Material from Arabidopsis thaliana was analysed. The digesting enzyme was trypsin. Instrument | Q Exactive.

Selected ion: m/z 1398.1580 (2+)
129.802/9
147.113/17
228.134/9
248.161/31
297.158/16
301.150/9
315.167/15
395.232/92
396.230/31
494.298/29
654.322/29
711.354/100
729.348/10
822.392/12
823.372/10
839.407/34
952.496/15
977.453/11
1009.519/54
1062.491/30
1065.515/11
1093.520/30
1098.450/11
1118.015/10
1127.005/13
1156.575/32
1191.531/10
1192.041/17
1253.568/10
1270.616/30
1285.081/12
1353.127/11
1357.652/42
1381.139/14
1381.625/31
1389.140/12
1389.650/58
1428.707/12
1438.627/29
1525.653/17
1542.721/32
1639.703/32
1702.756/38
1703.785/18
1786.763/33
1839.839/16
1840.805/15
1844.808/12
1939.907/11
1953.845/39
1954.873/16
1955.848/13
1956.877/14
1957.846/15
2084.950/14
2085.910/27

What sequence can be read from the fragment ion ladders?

With a charge of 2+, the precursor at m/z 1398.1580 amounts to 2794.301 Da as a neutral molecule.

y series (read from the C-terminus; start 19.018, water plus a proton):
y1 147.113: +128.095 = K
y2 248.161: +101.048 = T
y3 395.232: +147.071 = F
y4 494.298: +99.066 = V
y5 654.322: +160.024 = C(+57.02)
y6 711.354: +57.032 = G
y7 839.407: +128.053 = Q
y8 952.496: +113.089 = L/I
y9 1009.519: +57.023 = G
y10 1156.575: +147.056 = F
y11 1270.616: +114.041 = N
y12 1357.652: +87.036 = S
y13 1428.707: +71.055 = A
y? 1839.839: +411.132 = a gap (residues unknown)
Difference between MH+ and the last y ion: 955.47 = a gap (residues unknown)

b series (read from the N-terminus; start 1.007, a proton):
b2 228.134: +227.127 = a gap (could be A + R, or L/I + N, or Q + V, in either order)
b3 315.167: +87.033 = S
b? 729.348: +414.181 = a gap (residues unknown)
b? 1093.520: +364.172 = a gap (residues unknown)
b? 1253.568: +160.048 = C(+57.02)
b? 1639.703: +386.135 = a gap (residues unknown)
b? 1786.763: +147.060 = F
b? 1956.877: +170.114 = a gap (could be A + V, or G + L/I, in either order)
b? 2084.950: +128.073 = Q

Between the cleavages of b 729.348 and y 1839.839, by the precursor mass: 227.13 = a gap (could be A + R, or L/I + N, or Q + V, in either order)
Between the cleavages of b 1093.520 and y 1839.839, by the precursor mass: 137.04 = H
Between the cleavages of b 1253.568 and y 1428.707, by the precursor mass: 114.04 = N

Partial sequence: [gap 227.127]S[gap 414.181][gap 227.13]HC(cam)NASNFGLQGC(cam)VFTK. Read L as L or I.

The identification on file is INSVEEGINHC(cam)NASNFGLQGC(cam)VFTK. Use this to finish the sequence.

IN weighs 227.127, for the gap of 227.127.
VEEG weighs 414.175, for the gap of 414.181.
IN weighs 227.127, for the gap of 227.13.
Total: 2794.280 Da calculated, 2794.301 Da from the precursor.

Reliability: 0.99
Peak assignments: y1 (147.11), y2 (248.16), y3 (395.23), y4 (494.30), y5 (654.32), y6 (711.35), y7 (839.41), y8 (952.50), y9 (1009.52), y10 (1156.58), y11 (1270.62), y12 (1357.65), y13 (1428.71), y14 (1542.72), y15 (1702.76), y16 (1839.84), y17 (1953.85), y17^2 (977.45), y19^2 (1062.49), y20^2 (1127.01), y21^2 (1191.53), b2 (228.13), b3 (315.17), b7 (729.35), b10 (1093.52), b11 (1253.57), b13 (1438.63), b14 (1525.65), b15 (1639.70), b16 (1786.76), b18 (1956.88), b19 (2084.95), y7-17 (822.39), y20-18^2 (1118.02), b3-18 (297.16), b4-18 (396.23), b22-18^2 (1192.04), prec-18^2 (1389.14), prec-17^2 (1389.65), int(NSV) (301.15)